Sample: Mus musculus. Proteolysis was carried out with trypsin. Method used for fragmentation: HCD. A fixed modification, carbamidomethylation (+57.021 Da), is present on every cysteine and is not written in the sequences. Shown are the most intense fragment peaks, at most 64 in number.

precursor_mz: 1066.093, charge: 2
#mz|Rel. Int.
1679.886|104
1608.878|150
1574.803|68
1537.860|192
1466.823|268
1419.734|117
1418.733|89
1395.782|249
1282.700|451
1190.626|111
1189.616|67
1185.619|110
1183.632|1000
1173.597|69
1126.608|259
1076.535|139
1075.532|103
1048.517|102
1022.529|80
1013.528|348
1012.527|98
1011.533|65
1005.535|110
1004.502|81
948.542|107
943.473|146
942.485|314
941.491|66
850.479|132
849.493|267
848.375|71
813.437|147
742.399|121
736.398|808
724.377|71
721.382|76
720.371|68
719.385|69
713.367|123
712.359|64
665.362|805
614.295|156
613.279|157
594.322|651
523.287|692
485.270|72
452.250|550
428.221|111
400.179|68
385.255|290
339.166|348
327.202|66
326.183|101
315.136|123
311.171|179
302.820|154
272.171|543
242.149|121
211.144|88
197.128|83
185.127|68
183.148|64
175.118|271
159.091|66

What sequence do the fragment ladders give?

At charge 2+, a precursor m/z of 1066.093 gives a neutral mass of 2130.171 Da.

y series from the C-terminal end, starting value H2O + H+ (19.018):
y1 175.118: +156.100 = R
y2 272.171: +97.053 = P
y3 385.255: +113.084 = L/I
y 742.399: +357.144 = a stretch of undetermined residues
y 813.437: +71.038 = A
y 942.485: +129.048 = E
y 1013.528: +71.043 = A
y 1126.608: +113.080 = L/I
y 1183.632: +57.024 = G
y 1282.700: +99.068 = V
y 1395.782: +113.082 = L/I
y 1466.823: +71.041 = A
y 1537.860: +71.037 = A
y 1608.878: +71.018 = A
Delta (MH+ - last y): 522.30 = a stretch of undetermined residues

Beginning at a proton (1.007), read the b ions from the N-terminus:
b 339.166: +338.159 = a stretch of undetermined residues
b 452.250: +113.084 = L/I
b 523.287: +71.037 = A
b 594.322: +71.035 = A
b 665.362: +71.040 = A
b 736.398: +71.036 = A
b 948.542: +212.144 = a gap that may be L/I + V (this step gives no order)

Reading, N- to C-terminus: [gap 338.159]LAAAALVGLAEA[gap 357.144]LPR (unresolved stretches are given as masses). L is written for L/I.

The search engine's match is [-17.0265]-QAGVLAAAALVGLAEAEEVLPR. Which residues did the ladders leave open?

[-17.0265]-QAGV accounts for the 338.159 gap (calc. 338.159).
EEV accounts for the 357.144 gap (calc. 357.154).
The whole peptide comes to 2130.168 Da, against 2130.171 measured.

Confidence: confident, 99%
What each peak is: 175.12 y1, 183.15 internal LP-CO, 185.13 internal LA, 211.14 internal LP, 242.15 internal GLA, 272.17 y2, 311.17 a4, 327.20 internal LAAA, 339.17 b4, 385.26 y3, 452.25 b5, 523.29 b6, 594.32 b7, 665.36 b8, 736.40 b9, 742.40 y6, 813.44 y7, 942.49 y8, 948.54 b11, 1013.53 y9, 1126.61 y10, 1183.63 y11, 1282.70 y12, 1395.78 y13, 1466.82 y14, 1537.86 y15, 1608.88 y16